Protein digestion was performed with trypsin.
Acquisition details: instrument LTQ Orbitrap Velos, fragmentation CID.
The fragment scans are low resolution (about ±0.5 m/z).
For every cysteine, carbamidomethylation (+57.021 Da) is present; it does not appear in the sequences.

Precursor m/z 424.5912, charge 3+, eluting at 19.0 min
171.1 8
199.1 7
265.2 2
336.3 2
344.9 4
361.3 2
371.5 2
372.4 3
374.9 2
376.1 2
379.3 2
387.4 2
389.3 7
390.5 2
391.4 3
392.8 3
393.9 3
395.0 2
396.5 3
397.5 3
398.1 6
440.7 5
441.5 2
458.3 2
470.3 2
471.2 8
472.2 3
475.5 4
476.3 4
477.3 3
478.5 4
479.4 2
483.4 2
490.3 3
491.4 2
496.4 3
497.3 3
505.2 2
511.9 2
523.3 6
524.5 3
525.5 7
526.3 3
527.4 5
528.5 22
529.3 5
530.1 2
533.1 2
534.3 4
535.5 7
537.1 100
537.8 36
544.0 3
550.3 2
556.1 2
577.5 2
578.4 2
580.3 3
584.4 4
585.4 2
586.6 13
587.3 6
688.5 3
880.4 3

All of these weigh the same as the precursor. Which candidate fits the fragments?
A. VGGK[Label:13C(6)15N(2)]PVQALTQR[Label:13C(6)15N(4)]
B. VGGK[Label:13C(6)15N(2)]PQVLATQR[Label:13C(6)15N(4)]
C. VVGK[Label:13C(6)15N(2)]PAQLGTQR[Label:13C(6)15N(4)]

Choose C, VVGK[Label:13C(6)15N(2)]PAQLGTQR[Label:13C(6)15N(4)].

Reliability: fairly confident
Matched peaks:
| m/z | ion |
|---|---|
| 537.1 | y10²⁺ |
| 528.5 | y10-H2O²⁺ |
| 586.6 | y11²⁺ |
| 471.2 | y4 |
| 171.1 | a2 |
| 199.1 | b2 |
| 584.4 | y5 |
| 688.5 | b7 |
| 472.2 | y4 13C |
| 880.4 | y8 |
| 585.4 | y5 13C |